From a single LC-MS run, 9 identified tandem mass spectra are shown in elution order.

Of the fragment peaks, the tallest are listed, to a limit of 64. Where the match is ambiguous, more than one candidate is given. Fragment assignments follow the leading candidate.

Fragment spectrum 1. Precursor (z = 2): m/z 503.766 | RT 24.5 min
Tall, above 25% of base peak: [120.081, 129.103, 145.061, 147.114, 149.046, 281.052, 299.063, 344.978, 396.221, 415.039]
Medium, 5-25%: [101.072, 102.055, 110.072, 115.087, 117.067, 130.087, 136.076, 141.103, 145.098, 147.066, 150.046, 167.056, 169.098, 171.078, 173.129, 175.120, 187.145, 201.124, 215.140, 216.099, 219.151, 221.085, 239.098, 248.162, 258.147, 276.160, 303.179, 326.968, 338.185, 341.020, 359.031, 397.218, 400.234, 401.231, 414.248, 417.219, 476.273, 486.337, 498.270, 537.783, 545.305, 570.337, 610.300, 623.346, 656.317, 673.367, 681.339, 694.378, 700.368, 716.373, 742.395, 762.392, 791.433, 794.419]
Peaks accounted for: {"147.114": "y1 +K", "276.160": "y2 +E", "476.273": "y4 +TV", "623.346": "y5 +F", "694.378": "y6 +A", "791.433": "y7 +P", "396.221": "y7++", "145.061": "b2 +SG", "216.099": "b3 +A", "129.103": "y1-H2O", "130.087": "y1-NH3", "258.147": "y2-H2O", "117.067": "a2", "102.055": "E immonium", "120.081": "F immonium"}
Assignment: SGAPAFTVEK
Match confidence: 99%
Explained intensity: 27%

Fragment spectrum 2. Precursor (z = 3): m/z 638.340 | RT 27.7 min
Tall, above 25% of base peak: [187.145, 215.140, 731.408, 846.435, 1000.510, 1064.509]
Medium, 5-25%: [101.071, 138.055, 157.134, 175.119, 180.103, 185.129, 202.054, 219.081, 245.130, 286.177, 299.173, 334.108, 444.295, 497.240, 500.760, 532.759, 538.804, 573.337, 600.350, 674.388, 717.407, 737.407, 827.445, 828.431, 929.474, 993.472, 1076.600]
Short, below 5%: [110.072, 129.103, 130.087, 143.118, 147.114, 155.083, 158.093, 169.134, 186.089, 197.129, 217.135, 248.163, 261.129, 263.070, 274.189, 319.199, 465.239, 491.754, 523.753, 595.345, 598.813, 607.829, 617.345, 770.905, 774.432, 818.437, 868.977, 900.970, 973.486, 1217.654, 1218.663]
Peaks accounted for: {"147.114": "y1 +K", "248.163": "y2 +T", "319.199": "y3 +A", "1217.654": "y12", "261.129": "b2 +IM(ox)", "129.103": "y1-H2O", "130.087": "y1-NH3", "818.437": "y16-NH3++", "197.129": "b2-CH4SO", "110.072": "H immonium"}
Assignment: IM(ox)LANHPDKGGSPFLATK
Match confidence: 90%
Explained intensity: 5%

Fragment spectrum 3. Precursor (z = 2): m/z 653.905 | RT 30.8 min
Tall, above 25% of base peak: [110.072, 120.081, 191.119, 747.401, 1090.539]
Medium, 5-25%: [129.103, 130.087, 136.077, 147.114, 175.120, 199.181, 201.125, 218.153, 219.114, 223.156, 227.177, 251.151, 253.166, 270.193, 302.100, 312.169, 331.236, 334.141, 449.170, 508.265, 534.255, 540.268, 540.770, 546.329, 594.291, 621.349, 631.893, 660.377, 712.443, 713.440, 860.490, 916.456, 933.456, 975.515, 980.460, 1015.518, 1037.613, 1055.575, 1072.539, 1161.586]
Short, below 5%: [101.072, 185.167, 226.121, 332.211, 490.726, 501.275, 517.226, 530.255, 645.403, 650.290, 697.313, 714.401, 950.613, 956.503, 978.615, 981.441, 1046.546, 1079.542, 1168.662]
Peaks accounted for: {"175.120": "y1 +R", "501.275": "y5", "713.440": "y7 +VI", "1037.613": "y10 +PNI", "270.193": "b2 +LR", "978.615": "b9", "312.169": "y3-NH3", "253.166": "b2-NH3", "950.613": "a9"}
Assignment: LRPNIVIATPGR
Match confidence: 90%
Explained intensity: 12%
Apparently also in the isolation window: FADDLSNSQLAK, charge 2, m/z 654.83; its peaks: y1 147.114, y2 218.153, b2 219.114, y3 331.236, b3 334.141, b4 449.170, y5 546.329, y7 747.401, y8 860.490, y9 975.515, y10 1090.539, y11 1161.586

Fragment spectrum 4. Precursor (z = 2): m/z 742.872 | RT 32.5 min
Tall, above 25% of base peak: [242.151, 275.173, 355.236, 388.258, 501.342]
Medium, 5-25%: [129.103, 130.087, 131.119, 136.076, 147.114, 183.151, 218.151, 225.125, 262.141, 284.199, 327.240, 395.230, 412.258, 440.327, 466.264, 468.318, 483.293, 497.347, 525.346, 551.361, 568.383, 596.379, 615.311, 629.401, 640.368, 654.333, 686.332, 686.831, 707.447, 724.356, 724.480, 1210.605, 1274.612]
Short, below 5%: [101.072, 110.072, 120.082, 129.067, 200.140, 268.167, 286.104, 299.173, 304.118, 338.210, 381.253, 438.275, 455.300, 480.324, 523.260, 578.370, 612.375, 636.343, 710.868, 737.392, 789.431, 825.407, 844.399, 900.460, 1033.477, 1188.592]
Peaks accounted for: {"147.114": "y1 +K", "218.151": "y2 +A", "523.260": "y5 +TGM(ox)", "636.343": "y6 +L", "737.392": "y7 +T", "900.460": "y8 +Y", "1274.612": "y12", "686.332": "y13++ +P", "129.103": "y1-H2O", "130.087": "y1-NH3", "200.140": "y2-H2O", "1210.605": "y12-CH4SO", "654.333": "y13-CH4SO++", "183.151": "a2", "136.076": "Y immonium", "686.831": "y13++ iso1"}
Assignment: LPSGTEYTLTGM(ox)AK
Match confidence: 90%
Explained intensity: 16%

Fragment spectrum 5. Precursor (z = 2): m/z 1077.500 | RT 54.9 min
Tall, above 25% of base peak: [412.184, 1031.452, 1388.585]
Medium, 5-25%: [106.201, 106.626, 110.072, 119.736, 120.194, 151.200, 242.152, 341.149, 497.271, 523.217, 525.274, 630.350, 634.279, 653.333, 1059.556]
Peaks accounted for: {"634.279": "y6", "1031.452": "y9 +PWN", "1388.585": "y12 +PME", "242.152": "b2 +LQ", "653.333": "b6", "341.149": "PEN internal", "412.184": "PENA internal", "525.274": "PENAI internal"}
Assignment: LQPENAIPMEPWNGEADDK
Match confidence: 90%
Explained intensity: 65%

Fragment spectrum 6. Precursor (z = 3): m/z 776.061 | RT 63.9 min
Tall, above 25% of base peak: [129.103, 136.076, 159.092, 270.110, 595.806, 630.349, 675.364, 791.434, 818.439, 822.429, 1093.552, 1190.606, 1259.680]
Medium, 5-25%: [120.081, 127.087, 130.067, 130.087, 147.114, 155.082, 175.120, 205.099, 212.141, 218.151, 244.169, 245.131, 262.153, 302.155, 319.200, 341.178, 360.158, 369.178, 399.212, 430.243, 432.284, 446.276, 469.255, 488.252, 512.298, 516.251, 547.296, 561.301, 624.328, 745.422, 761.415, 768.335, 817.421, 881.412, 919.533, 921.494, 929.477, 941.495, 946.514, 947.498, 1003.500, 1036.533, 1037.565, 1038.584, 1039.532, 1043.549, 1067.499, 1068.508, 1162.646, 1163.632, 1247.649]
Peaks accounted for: {"147.114": "y1 +K", "218.151": "y2 +A", "319.200": "y3 +T", "432.284": "y4 +I", "791.434": "y7 +PFD", "919.533": "y8 +K", "1162.646": "y10 +GW", "1259.680": "y11 +P", "630.349": "y11++", "768.335": "b6", "881.412": "b7 +L", "1067.499": "b8 +W", "129.103": "y1-H2O", "130.087": "y1-NH3", "212.141": "b2-CH4SO", "817.421": "b7-CH4SO", "1003.500": "b8-CH4SO", "360.158": "PFD internal", "488.252": "KPFD internal", "120.081": "F immonium", "136.076": "Y immonium", "159.092": "W immonium", "1068.508": "b8 iso1"}
Assignment: KM(ox)YEEALWPGWKPFDITAK
Match confidence: 99%
Explained intensity: 42%
Apparently also in the isolation window: FGVGPFQGSIDASIR, charge 2, m/z 775.91; its peaks: y1 175.120, b2 205.099, y4 446.276, y5 561.301, y8 818.439, y12 1247.649

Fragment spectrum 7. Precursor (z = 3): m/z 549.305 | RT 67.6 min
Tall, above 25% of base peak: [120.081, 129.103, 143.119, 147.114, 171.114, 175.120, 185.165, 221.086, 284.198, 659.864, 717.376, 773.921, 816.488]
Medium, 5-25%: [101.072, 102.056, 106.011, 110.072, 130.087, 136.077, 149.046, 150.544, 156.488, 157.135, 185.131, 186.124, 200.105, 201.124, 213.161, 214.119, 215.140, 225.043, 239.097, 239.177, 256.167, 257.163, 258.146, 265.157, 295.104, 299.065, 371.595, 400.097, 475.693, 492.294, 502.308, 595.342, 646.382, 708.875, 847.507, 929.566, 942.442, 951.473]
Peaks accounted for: {"175.120": "y1 +R", "492.294": "y4 +IGF", "847.507": "y7 +LLE", "502.308": "y8++ +R", "595.342": "y10++ +AD", "659.864": "y11++ +E", "717.376": "y12++ +D", "773.921": "y13++ +L", "213.161": "b2 +VL", "185.165": "a2", "102.056": "E immonium", "120.081": "F immonium"}
Assignment: VLDEADRLLEIGFR
Match confidence: 99%
Explained intensity: 37%

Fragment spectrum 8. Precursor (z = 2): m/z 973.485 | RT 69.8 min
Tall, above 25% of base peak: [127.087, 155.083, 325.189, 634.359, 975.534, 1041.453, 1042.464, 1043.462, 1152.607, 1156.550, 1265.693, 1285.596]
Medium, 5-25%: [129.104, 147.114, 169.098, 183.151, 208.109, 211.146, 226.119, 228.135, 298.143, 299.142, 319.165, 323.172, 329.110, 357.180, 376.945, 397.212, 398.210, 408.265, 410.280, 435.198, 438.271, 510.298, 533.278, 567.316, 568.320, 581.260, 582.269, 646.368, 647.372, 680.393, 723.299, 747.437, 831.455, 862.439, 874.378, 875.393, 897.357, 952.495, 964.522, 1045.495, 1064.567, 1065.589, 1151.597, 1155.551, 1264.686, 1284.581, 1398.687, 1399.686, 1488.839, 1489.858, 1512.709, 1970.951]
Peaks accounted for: {"147.114": "y1 +K", "319.165": "y3 +GD", "581.260": "y5 +FD", "1041.453": "y9", "155.083": "b2 +GP", "226.119": "b3 +A", "323.172": "b4 +P", "129.104": "y1-H2O", "208.109": "b3-H2O", "533.278": "b6-NH3", "646.368": "b7-NH3", "127.087": "a2"}
Assignment: GPAPLNLEIPAYEFDGDK
Match confidence: 90%
Explained intensity: 17%

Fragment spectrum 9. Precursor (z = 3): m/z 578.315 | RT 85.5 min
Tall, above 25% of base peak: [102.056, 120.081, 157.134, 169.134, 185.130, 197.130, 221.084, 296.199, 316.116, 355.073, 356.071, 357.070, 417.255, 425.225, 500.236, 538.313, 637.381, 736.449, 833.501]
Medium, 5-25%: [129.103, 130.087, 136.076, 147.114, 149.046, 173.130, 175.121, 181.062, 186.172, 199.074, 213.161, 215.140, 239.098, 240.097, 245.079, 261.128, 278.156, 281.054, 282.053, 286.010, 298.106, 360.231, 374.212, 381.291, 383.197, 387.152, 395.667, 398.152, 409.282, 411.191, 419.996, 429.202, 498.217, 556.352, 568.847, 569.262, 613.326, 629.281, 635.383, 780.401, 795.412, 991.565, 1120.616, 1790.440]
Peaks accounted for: {"147.114": "y1 +K", "278.156": "y2 +M", "425.225": "y3 +F", "538.313": "y4 +L", "637.381": "y5 +V", "736.449": "y6 +V", "833.501": "y7 +P", "417.255": "y7++", "991.565": "y9 +SA", "1120.616": "y10 +E", "185.130": "b2 +AI", "429.202": "b4 +ED", "500.236": "b5 +A", "613.326": "b6 +I", "129.103": "y1-H2O", "130.087": "y1-NH3", "261.128": "y2-NH3", "411.191": "b4-H2O", "157.134": "a2", "169.134": "PV-CO internal", "197.130": "PV internal", "213.161": "VL internal", "245.079": "ED internal", "296.199": "PVV internal", "298.106": "EDA-H2O internal", "316.116": "EDA internal", "360.231": "VLF internal", "409.282": "PVVL internal", "556.352": "PVVLF internal", "102.056": "E immonium", "120.081": "F immonium"}
Assignment: AIEDAIESAPVVLFMK
Match confidence: 99%
Explained intensity: 68%

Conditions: Sample species: Saccharomyces cerevisiae. Percoll-gradient purified mitochondria from YPGlyA-grown cells, guanidine lysis, acetone precipitation, tryptic digestion; Evosep One with Orbitrap Exploris 480, DDA positive mode; searches include phosphoadenosine (HKSTY) and phosphorylation variable modifications. Sample details: material: mitochondria; genotype: fmp40 deletion; method: Orbitrap Exploris 480, DDA positive mode. Peptides were produced with trypsin as the protease. Method used for fragmentation: HCD.